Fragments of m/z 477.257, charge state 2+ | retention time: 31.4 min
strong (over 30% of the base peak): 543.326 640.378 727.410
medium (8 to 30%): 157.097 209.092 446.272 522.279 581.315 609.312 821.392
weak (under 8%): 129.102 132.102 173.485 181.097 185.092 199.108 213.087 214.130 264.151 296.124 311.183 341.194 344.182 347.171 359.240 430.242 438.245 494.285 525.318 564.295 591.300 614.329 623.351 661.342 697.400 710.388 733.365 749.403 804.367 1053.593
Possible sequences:
1. EPSPPSRAL, 99%
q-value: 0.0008 | Taxon: Homo sapiens | Neutral mass: 952.499 Da | Order not shown by the fragments: E1-P2, R7-A8
Annotation: 132.10 -> y1 | 157.10 -> int(PS-CO) | 185.09 -> int(PS) | 199.11 -> a2 | 209.09 -> b2-H2O | 296.12 -> b3-H2O | 341.19 -> int(PSR) | 359.24 -> y3 | 438.25 -> int(PPSR) | 446.27 -> y4 | 525.32 -> y5-H2O | 543.33 -> y5 | 623.35 -> y6-NH3 | 640.38 -> y6 | 710.39 -> y7-NH3 | 727.41 -> y7 | 733.37 -> b7-H2O

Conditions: The sample analysed here came from Homo sapiens. Sample details: run type: fraction series; strain: SK-N-MC expressing HLA-A*02:01; material: cells; health: Ewing sarcoma; treatment: untreated; extract: HLA class I peptides (bb7.2 immunoprecipitation); fraction: 1. These peptides were analyzed without prior protease digestion. Spectrometer: Orbitrap Fusion.